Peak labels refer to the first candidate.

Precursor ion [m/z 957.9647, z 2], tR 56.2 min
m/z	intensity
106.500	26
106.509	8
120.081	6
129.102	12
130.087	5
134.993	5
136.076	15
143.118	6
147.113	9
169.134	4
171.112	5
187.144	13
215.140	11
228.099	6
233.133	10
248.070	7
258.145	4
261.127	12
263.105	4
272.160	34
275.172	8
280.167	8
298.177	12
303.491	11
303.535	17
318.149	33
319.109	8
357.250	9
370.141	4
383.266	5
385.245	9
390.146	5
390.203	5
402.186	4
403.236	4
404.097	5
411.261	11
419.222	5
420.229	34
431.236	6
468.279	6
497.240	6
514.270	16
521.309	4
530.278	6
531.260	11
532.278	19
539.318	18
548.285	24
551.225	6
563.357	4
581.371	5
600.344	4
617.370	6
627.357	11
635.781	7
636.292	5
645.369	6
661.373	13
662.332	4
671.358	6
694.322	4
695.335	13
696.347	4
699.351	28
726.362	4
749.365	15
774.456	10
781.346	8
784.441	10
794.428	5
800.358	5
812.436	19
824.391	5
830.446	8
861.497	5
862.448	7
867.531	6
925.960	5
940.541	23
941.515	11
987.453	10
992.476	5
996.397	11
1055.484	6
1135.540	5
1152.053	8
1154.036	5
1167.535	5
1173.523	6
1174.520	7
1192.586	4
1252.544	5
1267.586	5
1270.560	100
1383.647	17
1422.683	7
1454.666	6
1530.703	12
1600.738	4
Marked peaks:
147.113 → y1+
275.172 → y2+
390.203 → y3+
695.335 → y6+
824.391 → y7+
987.453 → y8+
1173.523 → y10+
1270.560 → y11+
635.781 → y11++
1383.647 → y12+
1530.703 → y13+
215.140 → b2+
272.160 → b3+
385.245 → b4+
532.278 → b5+
645.369 → b6+
129.102 → y1-H2O+
130.087 → y1-NH3+
258.145 → y2-NH3+
1252.544 → y11-H2O+
468.279 → b5-CH4SO+
514.270 → b5-H2O+
581.371 → b6-CH4SO+
627.357 → b6-H2O+
187.144 → a2+
357.250 → a4+
617.370 → a6+
925.960 → prec-CH4SO++
318.149 → internal-GIM(+15.99)
431.236 → internal-LGIM(+15.99)
120.081 → imm(F)
136.076 → imm(Y)
1174.520 → y10+ iso1
Sequence: TLGIM(+15.99)LPGEYEFGTDQK
ID confidence: firm
Mods: oxidation on M5
Theoretical neutral mass: 1913.9081 Da
Error: +3.5 ppm
Bonds covered: 12 of 16
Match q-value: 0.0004
Protein match: Pyrimidine/purine nucleoside phosphorylase (ppnP, A0ABT6TK63)
Residues: 35-51
Observed mass: 1913.915 Da

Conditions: The sample is from Cohnella sp. Conditions of this sample: strain: 56 VKM B-36720; genome: JAZDQE000000000; material: culture supernatant (secretome); extract: in-gel tryptic digest. Enzyme: trypsin. Spectra were recorded on Q Exactive HF using HCD fragmentation.